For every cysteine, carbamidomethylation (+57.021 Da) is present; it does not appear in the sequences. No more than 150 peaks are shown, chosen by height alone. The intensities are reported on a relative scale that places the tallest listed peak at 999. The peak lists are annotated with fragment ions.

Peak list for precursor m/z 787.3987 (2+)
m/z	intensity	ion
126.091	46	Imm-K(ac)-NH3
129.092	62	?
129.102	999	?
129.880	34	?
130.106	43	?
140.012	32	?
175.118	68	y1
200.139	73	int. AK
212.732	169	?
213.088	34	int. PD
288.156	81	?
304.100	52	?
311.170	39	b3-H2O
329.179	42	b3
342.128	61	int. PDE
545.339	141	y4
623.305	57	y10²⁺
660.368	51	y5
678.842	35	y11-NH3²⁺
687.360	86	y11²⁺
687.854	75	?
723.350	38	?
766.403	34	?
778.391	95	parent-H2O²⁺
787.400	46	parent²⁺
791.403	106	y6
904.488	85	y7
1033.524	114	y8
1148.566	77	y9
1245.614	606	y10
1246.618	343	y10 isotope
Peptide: EAKPDELMDSK(+42.01)LR, 99%
Elemental formula: C66H112N18O24S
Precursor error: +0.7 ppm
Backbone bonds with an ion: 9 of 12
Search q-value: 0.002
From protein: Vesicle-associated membrane protein-associated protein A (Vapa, Q9WV55)
Protein positions: 115-127
Taxon: Mus musculus
Precursor neutral mass: 1572.783 Da
Stretches of unproven order: E1-A2, S10-L12

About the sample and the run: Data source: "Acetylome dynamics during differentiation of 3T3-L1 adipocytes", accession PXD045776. organism=Mus musculus. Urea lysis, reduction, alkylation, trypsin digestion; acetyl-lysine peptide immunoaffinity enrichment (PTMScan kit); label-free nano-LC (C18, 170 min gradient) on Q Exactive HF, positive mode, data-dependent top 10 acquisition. Sample details: strain: 3T3-L1; material: differentiating adipocyte cells; extract: acetyl-lysine peptide immunoaffinity enrichment. Enzyme: trypsin. Data acquired on Q Exactive HF.